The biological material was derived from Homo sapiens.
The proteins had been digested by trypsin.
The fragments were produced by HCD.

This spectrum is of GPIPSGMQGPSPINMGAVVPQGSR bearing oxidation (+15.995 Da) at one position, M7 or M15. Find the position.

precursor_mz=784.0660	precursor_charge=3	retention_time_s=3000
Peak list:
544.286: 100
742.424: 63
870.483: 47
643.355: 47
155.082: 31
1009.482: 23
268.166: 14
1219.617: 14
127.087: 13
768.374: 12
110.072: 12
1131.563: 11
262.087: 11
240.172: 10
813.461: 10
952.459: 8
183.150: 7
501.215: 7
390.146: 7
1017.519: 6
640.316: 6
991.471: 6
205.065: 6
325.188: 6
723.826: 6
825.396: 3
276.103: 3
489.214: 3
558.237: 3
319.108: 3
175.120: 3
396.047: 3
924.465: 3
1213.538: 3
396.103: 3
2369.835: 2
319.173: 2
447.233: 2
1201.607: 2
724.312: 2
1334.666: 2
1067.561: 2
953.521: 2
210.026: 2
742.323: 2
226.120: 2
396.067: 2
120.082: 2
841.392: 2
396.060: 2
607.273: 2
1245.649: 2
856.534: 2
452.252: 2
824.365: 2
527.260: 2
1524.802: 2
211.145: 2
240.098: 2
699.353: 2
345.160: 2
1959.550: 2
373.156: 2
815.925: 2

The modification is located at M15, i.e. GPIPSGMQGPSPINM[+15.9949]GAVVPQGSR. Take b8 at 768.374, b11 at 1009.482 and b13 at 1219.617: this evidence fits M15 and not M7.

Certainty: 0.99
Explained peaks:
544.286 → y5
742.424 → y7
870.483 → y9
643.355 → y6
155.082 → b2
1009.482 → b11
268.166 → b3
1219.617 → b13
127.087 → a2
768.374 → b8
1131.563 → y11
262.087 → internal-NM[+15.9949]
240.172 → a3
813.461 → y8
183.150 → internal-PI-CO
501.215 → internal-PSGMQ
390.146 → internal-NM[+15.9949]GA
1017.519 → y10
640.316 → b7
991.471 → b11-H2O
205.065 → internal-M[+15.9949]G
325.188 → internal-PIN
825.396 → b9
276.103 → internal-SGM
558.237 → internal-PSGMQG
319.108 → internal-NM[+15.9949]G
175.120 → y1
319.173 → y3
447.233 → y4
1201.607 → b13-H2O
1067.561 → y11-CH4SO
953.521 → y10-CH4SO
226.120 → internal-PQ
452.252 → b5
527.260 → y5-NH3
211.145 → internal-PI
373.156 → internal-PSGM